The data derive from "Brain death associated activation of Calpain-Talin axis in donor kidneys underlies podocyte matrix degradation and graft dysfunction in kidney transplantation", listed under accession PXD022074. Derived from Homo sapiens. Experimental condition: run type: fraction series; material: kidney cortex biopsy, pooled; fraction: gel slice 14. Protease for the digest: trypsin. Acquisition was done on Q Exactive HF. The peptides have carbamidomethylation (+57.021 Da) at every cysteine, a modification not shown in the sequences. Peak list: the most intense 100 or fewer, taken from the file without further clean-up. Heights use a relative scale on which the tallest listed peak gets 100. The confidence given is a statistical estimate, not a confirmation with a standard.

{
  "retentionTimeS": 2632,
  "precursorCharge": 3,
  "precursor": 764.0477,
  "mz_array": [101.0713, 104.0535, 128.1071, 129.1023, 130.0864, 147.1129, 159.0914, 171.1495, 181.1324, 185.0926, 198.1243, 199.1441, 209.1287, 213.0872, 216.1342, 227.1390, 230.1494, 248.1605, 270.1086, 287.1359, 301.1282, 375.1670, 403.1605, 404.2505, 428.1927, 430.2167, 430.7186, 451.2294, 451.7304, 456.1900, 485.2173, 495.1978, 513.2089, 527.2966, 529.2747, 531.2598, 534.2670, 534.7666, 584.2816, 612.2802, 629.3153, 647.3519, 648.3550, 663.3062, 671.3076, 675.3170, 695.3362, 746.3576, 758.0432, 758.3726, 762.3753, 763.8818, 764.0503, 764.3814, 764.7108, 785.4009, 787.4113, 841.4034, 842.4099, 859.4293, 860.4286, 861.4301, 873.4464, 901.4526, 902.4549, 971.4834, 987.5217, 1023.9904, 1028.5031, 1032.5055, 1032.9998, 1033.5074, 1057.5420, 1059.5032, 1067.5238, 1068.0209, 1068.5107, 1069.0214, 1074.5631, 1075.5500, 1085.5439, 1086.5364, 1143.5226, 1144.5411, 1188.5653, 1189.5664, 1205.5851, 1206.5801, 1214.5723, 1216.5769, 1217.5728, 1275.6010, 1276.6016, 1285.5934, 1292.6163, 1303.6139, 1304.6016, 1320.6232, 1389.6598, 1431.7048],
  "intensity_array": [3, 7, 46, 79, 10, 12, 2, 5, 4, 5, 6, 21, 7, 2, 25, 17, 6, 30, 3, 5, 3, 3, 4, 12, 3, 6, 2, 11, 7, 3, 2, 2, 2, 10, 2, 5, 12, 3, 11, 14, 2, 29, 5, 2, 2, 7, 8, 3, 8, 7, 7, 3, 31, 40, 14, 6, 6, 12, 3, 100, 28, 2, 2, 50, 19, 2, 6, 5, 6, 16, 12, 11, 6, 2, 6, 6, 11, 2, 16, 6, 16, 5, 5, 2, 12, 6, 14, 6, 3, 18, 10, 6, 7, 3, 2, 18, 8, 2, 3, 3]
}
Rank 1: [Acetyl]-IASGRPYNPSMSKPDGWGVTK (80%)
Measured neutral mass: 2289.121 Da
Peak labels: 104.0535 [imm(M)], 128.1071 [a1], 129.1023 [y1-18], 130.0864 [y1-17], 147.1129 [y1], 159.0914 [imm(W)], 185.0926 [internal PS], 198.1243 [internal SK-18], 199.1441 [a2], 209.1287 [b2-18], 213.0872 [internal PD], 216.1342 [internal SK], 227.1390 [b2], 230.1494 [y2-18], 248.1605 [y2], 270.1086 [internal PDG], 301.1282 [internal GWG], 375.1670 [internal PYN], 404.2505 [y4], 430.2167 [y8^2], 430.7186 [y8^2+i], 451.2294 [b8^2], 451.7304 [b8^2+i], 456.1900 [internal PDGW], 513.2089 [internal PDGWG], 527.2966 [b5], 529.2747 [y10-17^2], 531.2598 [internal PSMSK], 534.2670 [b10-18^2], 534.7666 [b10-18^2+i], 612.2802 [internal PDGWGV], 647.3519 [y6], 648.3550 [y6+i], 695.3362 [y13^2], 758.0432 [parent-18^3], 758.3726 [parent-18^3+i], 762.3753 [y7], 764.0503 [parent^3], 764.3814 [parent^3+i], 764.7108 [parent^3+2i], 787.4113 [b7], 859.4293 [y8], 860.4286 [y8+i], 861.4301 [y8+2i], 901.4526 [b8], 902.4549 [b8+i], 987.5217 [y9], 1023.9904 [y19-17^2], 1032.5055 [y19^2], 1032.9998 [y19^2+i], 1033.5074 [y19^2+2i], 1057.5420 [y10-17], 1059.5032 [y20-17^2], 1067.5238 [b10-18], 1068.5107 [b10-17], 1074.5631 [y10], 1085.5439 [b10], 1188.5653 [y11-17], 1189.5664 [y11-17+i], 1205.5851 [y11], 1206.5801 [y11+i], 1216.5769 [b11], 1217.5728 [b11+i], 1275.6010 [y12-17], 1276.6016 [y12-17+i], 1285.5934 [b12-18], 1292.6163 [y12], 1303.6139 [b12], 1389.6598 [y13], 1431.7048 [b13]